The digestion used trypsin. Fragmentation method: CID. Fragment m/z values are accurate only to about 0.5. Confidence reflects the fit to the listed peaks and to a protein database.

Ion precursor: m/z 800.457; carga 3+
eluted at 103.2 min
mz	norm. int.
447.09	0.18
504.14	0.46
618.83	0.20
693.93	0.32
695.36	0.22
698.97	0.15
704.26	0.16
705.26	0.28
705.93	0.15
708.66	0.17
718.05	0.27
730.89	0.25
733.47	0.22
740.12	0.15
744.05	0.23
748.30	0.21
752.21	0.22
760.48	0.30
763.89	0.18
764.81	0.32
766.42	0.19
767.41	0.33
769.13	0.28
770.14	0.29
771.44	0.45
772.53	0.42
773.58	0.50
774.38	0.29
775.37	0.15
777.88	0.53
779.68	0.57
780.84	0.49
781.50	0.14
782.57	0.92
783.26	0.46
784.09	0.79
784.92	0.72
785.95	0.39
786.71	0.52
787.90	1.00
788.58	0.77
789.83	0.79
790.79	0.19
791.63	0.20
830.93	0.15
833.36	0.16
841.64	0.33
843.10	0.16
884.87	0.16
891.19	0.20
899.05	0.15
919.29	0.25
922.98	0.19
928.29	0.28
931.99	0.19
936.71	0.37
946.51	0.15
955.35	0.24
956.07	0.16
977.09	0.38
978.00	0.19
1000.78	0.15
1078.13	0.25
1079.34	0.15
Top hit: [Carbamidomethyl]-VTLTLPVLNAAQSIIFVATGEGK
Certainty: speculative
Could also be: VTLTLPVLNAAQSIIFVATGE[Carbamidomethyl]GK, speculative
Measured neutral mass: 2398.349 Da
Fragment ions under the best match: 781.50 -> b7 | 740.12 -> b14^2 | 955.35 -> b18^2